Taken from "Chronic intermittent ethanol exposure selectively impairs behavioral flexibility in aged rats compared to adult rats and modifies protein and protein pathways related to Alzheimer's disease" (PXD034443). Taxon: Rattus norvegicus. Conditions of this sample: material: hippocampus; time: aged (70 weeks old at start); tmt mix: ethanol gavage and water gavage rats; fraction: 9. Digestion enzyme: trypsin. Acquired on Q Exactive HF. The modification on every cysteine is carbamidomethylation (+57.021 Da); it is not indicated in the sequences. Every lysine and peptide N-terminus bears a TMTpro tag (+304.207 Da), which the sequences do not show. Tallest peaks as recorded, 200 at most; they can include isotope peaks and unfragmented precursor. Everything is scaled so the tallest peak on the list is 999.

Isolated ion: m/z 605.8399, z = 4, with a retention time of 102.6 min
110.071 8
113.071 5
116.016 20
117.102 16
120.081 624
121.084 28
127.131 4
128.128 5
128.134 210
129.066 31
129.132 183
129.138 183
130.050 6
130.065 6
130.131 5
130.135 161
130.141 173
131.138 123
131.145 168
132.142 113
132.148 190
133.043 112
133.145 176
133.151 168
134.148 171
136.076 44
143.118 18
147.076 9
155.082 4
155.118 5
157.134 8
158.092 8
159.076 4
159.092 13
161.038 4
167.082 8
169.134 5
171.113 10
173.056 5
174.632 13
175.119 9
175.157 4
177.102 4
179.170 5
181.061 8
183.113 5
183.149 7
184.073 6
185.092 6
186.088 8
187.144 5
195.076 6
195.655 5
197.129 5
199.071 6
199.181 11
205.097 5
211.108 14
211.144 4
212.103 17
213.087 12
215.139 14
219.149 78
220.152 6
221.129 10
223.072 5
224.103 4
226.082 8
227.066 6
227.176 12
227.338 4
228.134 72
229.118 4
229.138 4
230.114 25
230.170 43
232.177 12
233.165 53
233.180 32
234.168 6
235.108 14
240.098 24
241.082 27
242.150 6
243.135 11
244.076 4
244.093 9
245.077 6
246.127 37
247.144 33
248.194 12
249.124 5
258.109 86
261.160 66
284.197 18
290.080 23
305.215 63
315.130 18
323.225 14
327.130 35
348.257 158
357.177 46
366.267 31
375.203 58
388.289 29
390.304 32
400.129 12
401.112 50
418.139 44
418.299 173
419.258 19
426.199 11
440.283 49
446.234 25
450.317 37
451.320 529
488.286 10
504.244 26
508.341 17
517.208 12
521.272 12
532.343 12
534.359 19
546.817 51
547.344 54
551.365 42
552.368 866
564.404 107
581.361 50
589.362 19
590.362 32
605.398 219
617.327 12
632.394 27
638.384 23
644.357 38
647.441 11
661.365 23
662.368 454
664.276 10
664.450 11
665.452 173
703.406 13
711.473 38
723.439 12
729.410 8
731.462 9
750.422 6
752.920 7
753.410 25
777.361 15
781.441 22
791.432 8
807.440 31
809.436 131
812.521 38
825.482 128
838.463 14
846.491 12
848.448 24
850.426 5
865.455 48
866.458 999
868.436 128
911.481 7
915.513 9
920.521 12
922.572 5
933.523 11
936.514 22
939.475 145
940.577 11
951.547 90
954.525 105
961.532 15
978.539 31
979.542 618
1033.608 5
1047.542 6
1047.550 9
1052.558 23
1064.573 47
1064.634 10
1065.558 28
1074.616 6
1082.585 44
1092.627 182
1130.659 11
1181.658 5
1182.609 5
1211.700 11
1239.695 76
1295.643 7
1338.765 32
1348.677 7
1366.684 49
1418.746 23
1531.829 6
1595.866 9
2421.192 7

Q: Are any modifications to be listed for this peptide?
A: No, there is none to report.

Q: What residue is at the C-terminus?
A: K (lysine).

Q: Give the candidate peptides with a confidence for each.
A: IEDFGLLFVQECITK
Confidence in the match: very strong

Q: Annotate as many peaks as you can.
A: 866.458 = b5, 552.368 = y2, 120.081 = F immonium, 979.542 = b6, 451.320 = y1, 662.368 = b3, 128.134 = reporter ion, 132.148 = reporter ion, 129.138 = reporter ion, 129.132 = reporter ion, 1092.627 = b7, 133.145 = reporter ion, 130.141 = reporter ion, 418.299 = b1, 665.452 = y3, 134.148 = reporter ion, 133.151 = reporter ion, 131.145 = reporter ion, 130.135 = reporter ion, 809.436 = b4, 825.482 = y4, 131.138 = reporter ion, 132.142 = reporter ion, 133.043 = C(cam) immonium, 954.525 = y5, 951.547 = a6, 258.109 = internal QE, 219.149 = internal FV-CO, 1239.695 = b8, 228.134 = internal VQ, 261.160 = internal LF, 305.215 = tag ion, 375.203 = internal FVQ, 547.344 = b2, 233.165 = internal LF-CO, 1064.573 = y6-H2O, 357.177 = internal VQE, 418.139 = internal QEC, 1082.585 = y6, 644.357 = b3-H2O, 247.144 = internal FV, 1338.765 = b9, 390.304 = a1, 1065.558 = y6-NH3, 121.084 = F immonium isotope, 504.244 = internal FVQE, 230.114 = internal QE-CO, 848.448 = b5-H2O, 240.098 = internal QE-H2O, 290.080 = internal EC, 781.441 = a4, 936.514 = y5-H2O, 534.359 = y2-H2O, 143.118 = internal GL-CO, 284.197 = internal GLL, 961.532 = b6-H2O, 838.463 = a5, 215.139 = internal IT, 400.129 = internal QEC-H2O, 517.208 = internal VQEC, 227.176 = internal LL, 647.441 = y3-H2O, 1211.700 = a8, 199.181 = internal LL-CO, 488.286 = internal LFVQ, 1064.634 = a7, 171.113 = internal GL, 1595.866 = b11, 791.432 = b4-H2O, 234.168 = internal LF-CO isotope, 227.066 = internal ED-H2O, 220.152 = internal FV-CO isotope, 1074.616 = b7-H2O, 245.077 = internal ED, 128.128 = reporter ion, 1181.658 = y7, 130.131 = reporter ion, 187.144 = internal IT-CO, 197.129 = internal IT-H2O, 205.097 = internal FG, 229.138 = internal VQ isotope, 127.131 = reporter ion, 177.102 = internal FG-CO

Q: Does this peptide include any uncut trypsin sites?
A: No missed sites.